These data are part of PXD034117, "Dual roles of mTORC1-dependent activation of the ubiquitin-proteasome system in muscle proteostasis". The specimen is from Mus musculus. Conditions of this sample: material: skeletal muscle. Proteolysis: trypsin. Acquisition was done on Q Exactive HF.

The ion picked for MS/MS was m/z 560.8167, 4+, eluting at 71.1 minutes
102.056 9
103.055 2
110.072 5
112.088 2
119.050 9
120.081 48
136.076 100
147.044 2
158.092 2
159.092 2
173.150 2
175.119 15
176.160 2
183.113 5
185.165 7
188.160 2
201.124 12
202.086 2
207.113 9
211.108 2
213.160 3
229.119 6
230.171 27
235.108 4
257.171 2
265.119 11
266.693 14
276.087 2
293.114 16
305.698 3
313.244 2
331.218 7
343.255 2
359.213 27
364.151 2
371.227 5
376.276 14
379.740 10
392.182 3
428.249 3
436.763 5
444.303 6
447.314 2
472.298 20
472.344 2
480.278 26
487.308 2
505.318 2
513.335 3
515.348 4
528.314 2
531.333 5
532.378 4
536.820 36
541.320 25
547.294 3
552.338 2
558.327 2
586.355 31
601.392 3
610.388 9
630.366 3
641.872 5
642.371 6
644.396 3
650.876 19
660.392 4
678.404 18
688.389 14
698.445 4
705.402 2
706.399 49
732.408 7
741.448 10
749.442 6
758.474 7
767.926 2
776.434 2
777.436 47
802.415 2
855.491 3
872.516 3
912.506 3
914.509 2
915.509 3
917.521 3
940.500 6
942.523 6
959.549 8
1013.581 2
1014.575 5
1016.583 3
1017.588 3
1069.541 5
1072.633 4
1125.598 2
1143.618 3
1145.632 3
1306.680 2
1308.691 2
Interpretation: (+229.16)-EISFAYEVLSNPEK(+229.16)R
Assignment confidence: 99%
Modified residues: a TMT 6/10/11-plex tag on the N-terminus and a TMT 6/10/11-plex tag on K14; Error: +5.5 ppm; Intensity explained: 84%; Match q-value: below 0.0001; Order not fixed by the main ion series: S3-F4, P12-E13
Ion assignments: 175.119 is y1 +R, 532.378 is y2 +K(+229.16), 266.693 is y2^2, 758.474 is y4 +PE, 379.740 is y4^2, 872.516 is y5 +N, 436.763 is y5^2, 959.549 is y6 +S, 480.278 is y6^2, 1072.633 is y7 +L, 536.820 is y7^2, 586.355 is y8^2 +V, 650.876 is y9^2 +E, 732.408 is y10^2 +Y, 767.926 is y11^2 +A, 359.213 is b1 +(+229.16)-E, 472.298 is b2 +I, 706.399 is b4 +SF, 777.436 is b5 +A, 940.500 is b6 +Y, 1069.541 is b7 +E, 158.092 is y1-17, 515.348 is y2-17, 644.396 is y3-17, 741.448 is y4-17, 371.227 is y4-17^2, 855.491 is y5-17, 428.249 is y5-17^2, 942.523 is y6-17, 641.872 is y9-18^2, 541.320 is b3-18, 688.389 is b4-18, 444.303 is a2, 531.333 is a3, 678.404 is a4, 749.442 is a5, 912.506 is a6, 183.113 is IS-18 internal, 185.165 is VL-28 internal, 201.124 is IS internal, 207.113 is SF-28 internal, 211.108 is EV-18 internal, 213.160 is VL internal, 229.119 is EV internal, 235.108 is SF internal, 265.119 is YE-28 internal, 293.114 is YE internal, 364.151 is AYE internal, 392.182 is YEV internal, 487.308 is EK(+229.16) internal, 102.056 is imm. E, 112.088 is imm. R-17, 120.081 is imm. F, 136.076 is imm. Y, 230.171 is cleaved tag, 642.371 is y9-18^2 iso1